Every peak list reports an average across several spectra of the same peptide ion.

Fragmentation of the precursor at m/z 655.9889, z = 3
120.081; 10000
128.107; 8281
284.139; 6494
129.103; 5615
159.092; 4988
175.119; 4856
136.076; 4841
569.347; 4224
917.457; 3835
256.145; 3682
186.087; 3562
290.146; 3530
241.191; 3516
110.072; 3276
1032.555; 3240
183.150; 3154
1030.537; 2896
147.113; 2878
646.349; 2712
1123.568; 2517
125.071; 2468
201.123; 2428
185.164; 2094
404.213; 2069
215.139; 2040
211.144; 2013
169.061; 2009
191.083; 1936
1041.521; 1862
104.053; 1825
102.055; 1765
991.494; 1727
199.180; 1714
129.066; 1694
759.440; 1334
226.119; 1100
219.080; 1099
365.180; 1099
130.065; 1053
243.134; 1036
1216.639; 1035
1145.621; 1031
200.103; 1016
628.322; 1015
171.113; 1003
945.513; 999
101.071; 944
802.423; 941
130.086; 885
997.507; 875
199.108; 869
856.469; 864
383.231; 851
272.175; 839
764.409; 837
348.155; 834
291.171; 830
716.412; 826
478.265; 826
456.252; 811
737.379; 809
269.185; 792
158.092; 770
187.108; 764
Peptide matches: {"GQSM[+15.9949]AQMALSWLLKDDR": "tentative", "GQSMAQM[+15.9949]ALSWLLKDDR": "tentative"}
From protein: L-glyceraldehyde 3-phosphate reductase (gpr, Q46851) | Protein's organism: Escherichia coli
Fragment matches under the best match: {"175.12": "y1", "290.15": "y2", "646.35": "y5", "759.44": "y6", "945.51": "y7", "1032.56": "y8", "1145.62": "y9", "1216.64": "y10", "186.09": "b2", "169.06": "b2-NH3", "158.09": "a2", "101.07": "imm(Q)", "104.05": "imm(M)", "159.09": "imm(W)"}

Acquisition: Organism: Escherichia coli. Fragmentation: HCD.